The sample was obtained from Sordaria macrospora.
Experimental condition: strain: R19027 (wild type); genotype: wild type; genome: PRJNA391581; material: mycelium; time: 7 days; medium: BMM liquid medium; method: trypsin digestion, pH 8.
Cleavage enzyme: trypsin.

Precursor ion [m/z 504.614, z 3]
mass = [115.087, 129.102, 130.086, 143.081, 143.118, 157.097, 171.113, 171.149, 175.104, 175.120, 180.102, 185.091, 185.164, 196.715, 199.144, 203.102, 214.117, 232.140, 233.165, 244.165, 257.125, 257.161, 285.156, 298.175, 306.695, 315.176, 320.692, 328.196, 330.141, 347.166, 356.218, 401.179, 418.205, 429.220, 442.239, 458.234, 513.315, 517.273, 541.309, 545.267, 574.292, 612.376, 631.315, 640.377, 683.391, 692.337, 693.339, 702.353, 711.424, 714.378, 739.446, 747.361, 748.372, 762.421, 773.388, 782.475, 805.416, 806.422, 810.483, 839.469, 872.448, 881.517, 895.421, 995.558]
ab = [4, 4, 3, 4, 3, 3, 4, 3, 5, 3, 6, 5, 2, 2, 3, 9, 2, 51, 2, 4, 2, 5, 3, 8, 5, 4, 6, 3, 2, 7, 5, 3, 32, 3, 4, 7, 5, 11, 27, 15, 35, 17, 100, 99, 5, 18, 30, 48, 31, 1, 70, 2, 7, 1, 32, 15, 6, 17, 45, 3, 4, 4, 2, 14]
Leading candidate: GREVVVVAAGGVADGR [confident, 99%]
Chemical formula: C63H110N22O21; Calculated mass: 1510.8216 Da; Backbone bonds with an ion: 12 of 15; From protein: Nitronate monooxygenase domain-containing protein (SMACR_06122, A0A8S8ZWE9); Residues: 223-238; Species: Sordaria macrospora
Annotated peaks: 175.12 y1 | 232.14 y2 | 347.17 y3 | 418.21 y4 | 517.27 y5 | 574.29 y6 | 631.32 y7 | 702.35 y8 | 773.39 y9 | 872.45 y10 | 442.24 b4 | 541.31 b5 | 640.38 b6 | 320.69 b6^2 | 739.45 b7 | 810.48 b8 | 881.52 b9 | 995.56 b11 | 330.14 y3-NH3 | 401.18 y4-NH3 | 315.18 a3 | 513.32 a5 | 115.09 AA-CO internal | 129.10 GV-CO internal | 143.08 AA internal | 143.12 VA-CO internal | 157.10 GV internal | 171.11 VA internal | 171.15 VV-CO internal | 199.14 VV internal | 214.12 GGV internal | 257.13 AAGG internal | 285.16 AGGV internal
Likely interfering peptide: TTIFSPEGR [z=2] - 203.10 b2 | 458.23 y4 | 545.27 y5 | 692.34 y6 | 805.42 y7